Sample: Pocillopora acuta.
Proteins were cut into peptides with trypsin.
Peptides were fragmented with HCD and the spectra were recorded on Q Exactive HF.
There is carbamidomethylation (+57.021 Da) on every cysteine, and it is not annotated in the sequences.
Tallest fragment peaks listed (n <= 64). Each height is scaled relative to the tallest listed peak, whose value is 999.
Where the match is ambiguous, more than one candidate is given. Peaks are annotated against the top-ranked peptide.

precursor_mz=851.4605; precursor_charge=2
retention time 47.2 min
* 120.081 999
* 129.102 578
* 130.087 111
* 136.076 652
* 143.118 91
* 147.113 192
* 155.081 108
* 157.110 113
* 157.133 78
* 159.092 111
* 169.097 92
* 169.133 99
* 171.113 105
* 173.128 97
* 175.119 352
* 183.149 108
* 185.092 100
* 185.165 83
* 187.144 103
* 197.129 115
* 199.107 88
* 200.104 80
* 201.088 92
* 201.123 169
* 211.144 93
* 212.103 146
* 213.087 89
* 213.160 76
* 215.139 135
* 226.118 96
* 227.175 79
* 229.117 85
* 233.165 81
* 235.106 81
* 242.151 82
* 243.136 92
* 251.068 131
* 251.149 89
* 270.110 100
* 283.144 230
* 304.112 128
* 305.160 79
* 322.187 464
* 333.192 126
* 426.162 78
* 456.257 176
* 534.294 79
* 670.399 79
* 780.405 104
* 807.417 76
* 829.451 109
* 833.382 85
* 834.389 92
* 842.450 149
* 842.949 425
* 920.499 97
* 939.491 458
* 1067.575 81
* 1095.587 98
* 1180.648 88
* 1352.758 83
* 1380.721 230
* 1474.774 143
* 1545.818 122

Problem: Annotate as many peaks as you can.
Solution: 175.119 [y1 +R] | 322.187 [y2 +F] | 1474.774 [y12] | 1545.818 [y13 +A] | 807.417 [b7] | 920.499 [b8 +I] | 1067.575 [b9 +F] | 534.294 [b9^2] | 1180.648 [b10 +L] | 1380.721 [b12 +AE] | 157.110 [y1-18] | 305.160 [y2-17] | 842.450 [precursor-18^2] | 842.949 [precursor-17^2] | 169.097 [int. AP] | 171.113 [int. PT-28] | 199.107 [int. PT] | 201.088 [int. AE] | 235.106 [int. AY] | 120.081 [immonium F] | 136.076 [immonium Y]

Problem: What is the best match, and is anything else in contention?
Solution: RAPTAYFIFLAEFR
Match probability: 99%

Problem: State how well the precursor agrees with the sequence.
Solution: The calculated m/z comes out at 851.4592, for an error of +1.5 ppm.

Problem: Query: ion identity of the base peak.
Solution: Ion immonium F is the peak at m/z 120.081: the immonium ion of phenylalanine.

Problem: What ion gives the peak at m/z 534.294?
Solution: That's b9^2 at m/z 534.294, in other words the first 9 residues (RAPTAYFIF), charge 2+.